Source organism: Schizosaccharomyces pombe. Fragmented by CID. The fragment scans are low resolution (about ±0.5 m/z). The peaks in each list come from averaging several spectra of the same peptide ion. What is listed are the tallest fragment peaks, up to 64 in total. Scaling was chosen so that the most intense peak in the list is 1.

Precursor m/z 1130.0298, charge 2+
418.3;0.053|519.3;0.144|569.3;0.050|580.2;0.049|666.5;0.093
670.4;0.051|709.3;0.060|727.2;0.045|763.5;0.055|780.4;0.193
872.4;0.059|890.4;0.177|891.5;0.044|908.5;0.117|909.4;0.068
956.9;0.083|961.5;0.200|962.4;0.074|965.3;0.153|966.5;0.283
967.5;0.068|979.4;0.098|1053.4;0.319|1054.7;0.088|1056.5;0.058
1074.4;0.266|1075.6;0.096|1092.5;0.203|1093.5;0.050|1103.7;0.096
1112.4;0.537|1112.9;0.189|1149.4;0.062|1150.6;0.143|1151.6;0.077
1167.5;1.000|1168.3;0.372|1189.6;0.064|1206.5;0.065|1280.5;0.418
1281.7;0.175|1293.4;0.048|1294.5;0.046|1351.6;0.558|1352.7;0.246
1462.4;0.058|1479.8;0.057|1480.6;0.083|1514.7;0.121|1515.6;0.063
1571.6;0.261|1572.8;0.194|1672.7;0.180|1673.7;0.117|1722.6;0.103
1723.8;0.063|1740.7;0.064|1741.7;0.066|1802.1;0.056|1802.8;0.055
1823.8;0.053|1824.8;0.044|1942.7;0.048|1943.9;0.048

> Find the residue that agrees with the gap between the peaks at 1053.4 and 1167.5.
The spacing of 114.1 matches asparagine (N), whose residue mass is 114.0.

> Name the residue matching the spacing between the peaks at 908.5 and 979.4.
The residue mass of alanine (A) is 71.0, which matches the gap of 70.9.

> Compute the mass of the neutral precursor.
Result 2258.045 Da; calc: (m/z − 1.00728) × 2.

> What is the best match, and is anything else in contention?
ESIQETGYAINSGENFTTAAR (99%)

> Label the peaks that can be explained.
418.3 y4
519.3 y5
569.3 b5-H2O
666.5 y6
670.4 b6-H2O
727.2 b7-H2O
763.5 y7-NH3
780.4 y7
890.4 b8-H2O
908.5 b8
961.5 b9-H2O
965.3 y18^2+
966.5 y9
967.5 y9 13C
979.4 b9
1053.4 y10
1056.5 y20-H2O^2+
1074.4 b10-H2O
1075.6 b10-H2O 13C
1092.5 b10
1093.5 b10 13C
1149.4 y11-H2O
1150.6 y11-NH3
1151.6 y11-NH3 13C
1167.5 y11
1168.3 y11 13C
1189.6 b11-NH3
1206.5 b11
1280.5 y12
1281.7 y12 13C
1293.4 b12
1294.5 b12 13C
1351.6 y13
1352.7 y13 13C
1479.8 b14
1514.7 y14
1515.6 y14 13C
1571.6 y15
1672.7 y16
1673.7 y16 13C
1722.6 b16-H2O
1740.7 b16
1741.7 b16 13C
1823.8 b17-H2O
1942.7 b18

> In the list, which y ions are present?
y4, y5, y6, y7, y9, y10, y11, y12, y13, y14, y15, y16 and y18.